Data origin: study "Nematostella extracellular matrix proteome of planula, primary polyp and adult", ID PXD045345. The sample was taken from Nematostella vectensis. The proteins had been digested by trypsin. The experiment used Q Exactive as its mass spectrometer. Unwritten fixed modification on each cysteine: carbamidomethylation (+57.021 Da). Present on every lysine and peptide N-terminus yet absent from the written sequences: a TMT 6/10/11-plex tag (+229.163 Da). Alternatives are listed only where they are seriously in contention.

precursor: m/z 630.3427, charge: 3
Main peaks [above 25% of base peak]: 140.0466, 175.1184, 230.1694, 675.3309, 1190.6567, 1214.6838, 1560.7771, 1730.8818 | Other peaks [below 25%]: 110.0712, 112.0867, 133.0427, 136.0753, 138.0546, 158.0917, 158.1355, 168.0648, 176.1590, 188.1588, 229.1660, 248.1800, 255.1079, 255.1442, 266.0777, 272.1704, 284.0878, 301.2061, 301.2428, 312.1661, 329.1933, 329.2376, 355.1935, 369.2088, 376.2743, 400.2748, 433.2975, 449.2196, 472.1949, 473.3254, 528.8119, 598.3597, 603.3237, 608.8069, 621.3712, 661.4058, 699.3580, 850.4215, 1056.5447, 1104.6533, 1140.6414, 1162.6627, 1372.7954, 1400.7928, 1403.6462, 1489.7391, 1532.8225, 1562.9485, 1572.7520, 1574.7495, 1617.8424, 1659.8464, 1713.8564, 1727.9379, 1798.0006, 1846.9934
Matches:
* VACDASKPLCGPR: 99%
Chemical formula: C74[13C]8H139N21[15N]2O23S2 | Calculated mass: 1888.0065 Da | Precursor mass error: -0.1 ppm | Intensity explained: 53%
Matched peaks:
175.1184 y1
272.1704 y2
329.1933 y3
699.3580 y6
528.8119 y7^2+
1214.6838 y9
1489.7391 y11
1560.7771 y12
329.2376 b1
400.2748 b2
675.3309 b4
1190.6567 b7
1400.7928 b9
1617.8424 b11
158.0917 y1-NH3
255.1442 y2-NH3
312.1661 y3-NH3
472.1949 y4-NH3
301.2428 a1
1162.6627 a7
1372.7954 a9
112.0867 Imm-R-NH3
133.0427 Imm-C(cam)
230.1694 whole tag